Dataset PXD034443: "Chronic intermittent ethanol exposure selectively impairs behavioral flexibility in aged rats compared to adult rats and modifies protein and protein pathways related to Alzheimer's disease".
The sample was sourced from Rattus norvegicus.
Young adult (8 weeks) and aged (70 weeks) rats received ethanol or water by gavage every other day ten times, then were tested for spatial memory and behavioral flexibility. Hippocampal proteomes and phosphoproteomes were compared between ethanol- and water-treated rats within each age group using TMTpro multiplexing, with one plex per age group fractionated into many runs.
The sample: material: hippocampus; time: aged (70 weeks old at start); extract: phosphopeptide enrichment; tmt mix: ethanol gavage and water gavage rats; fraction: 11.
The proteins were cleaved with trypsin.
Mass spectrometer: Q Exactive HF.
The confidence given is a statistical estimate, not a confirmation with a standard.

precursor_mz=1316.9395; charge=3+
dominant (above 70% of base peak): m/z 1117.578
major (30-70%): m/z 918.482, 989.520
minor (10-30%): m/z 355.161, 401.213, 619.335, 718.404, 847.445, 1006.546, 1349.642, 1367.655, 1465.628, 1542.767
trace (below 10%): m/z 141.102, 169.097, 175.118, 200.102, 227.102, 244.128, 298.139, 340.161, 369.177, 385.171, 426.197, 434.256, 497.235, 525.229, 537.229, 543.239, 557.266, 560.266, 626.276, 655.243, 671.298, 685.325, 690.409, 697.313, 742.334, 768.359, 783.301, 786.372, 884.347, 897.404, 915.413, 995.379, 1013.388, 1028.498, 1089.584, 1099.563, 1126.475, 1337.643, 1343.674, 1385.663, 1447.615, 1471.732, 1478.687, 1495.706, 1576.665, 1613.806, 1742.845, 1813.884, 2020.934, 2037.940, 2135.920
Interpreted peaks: 175.118 [y1 +R], 401.213 [y3 +PE], 655.243 [y5 +SS[Phospho]], 783.301 [y7 +GA], 884.347 [y8 +T], 1013.388 [y9 +E], 1126.475 [y10 +L], 1465.628 [y13 +PNQ], 2135.920 [y20], 434.256 [b1 +[TMTpro]-E], 619.335 [b3 +GQ], 718.404 [b4 +V], 847.445 [b5 +E], 918.482 [b6 +A], 989.520 [b7 +A], 1117.578 [b8 +Q], 1343.674 [b10 +PE], 1471.732 [b11 +Q], 1542.767 [b12 +A], 1613.806 [b13 +A], 1742.845 [b14 +E], 1813.884 [b15 +A], 557.266 [y5-H3PO4], 685.325 [y7-H3PO4], 786.372 [y8-H3PO4], 915.413 [y9-H3PO4], 995.379 [y9-H2O], 1028.498 [y10-H3PO4], 1367.655 [y13-H3PO4], 1447.615 [y13-H2O], 1495.706 [y14-H3PO4], 1576.665 [y14-NH3], 2037.940 [y20-H3PO4], 1099.563 [b8-H2O], 690.409 [a4], 1089.584 [a8], 141.102 [internal AP-CO], 169.097 [internal AP], 200.102 [internal AQ], 227.102 [internal PE], 298.139 [internal EAP], 340.161 [internal QPN], 355.161 [internal QPE], 369.177 [internal AEAP], 385.171 [internal PAES], 426.197 [internal AQPE], 497.235 [internal PEQAA], 543.239 [internal PAESSA], 626.276 [internal PEQAAE]
Assignment: [TMTpro]-EGQVEAAQPEQAAEAPAESSAQPNQLETGASS[Phospho]PER [leaning, 80%]; or [TMTpro]-EGQVEAAQPEQAAEAPAESSAQPNQLETGAS[Phospho]SPER [doubtful, 15%]
Source protein: Zinc finger and BTB domain containing 20 (Zbtb20, D4A1U1) | Position in protein: 420-454 | Organism: Rattus norvegicus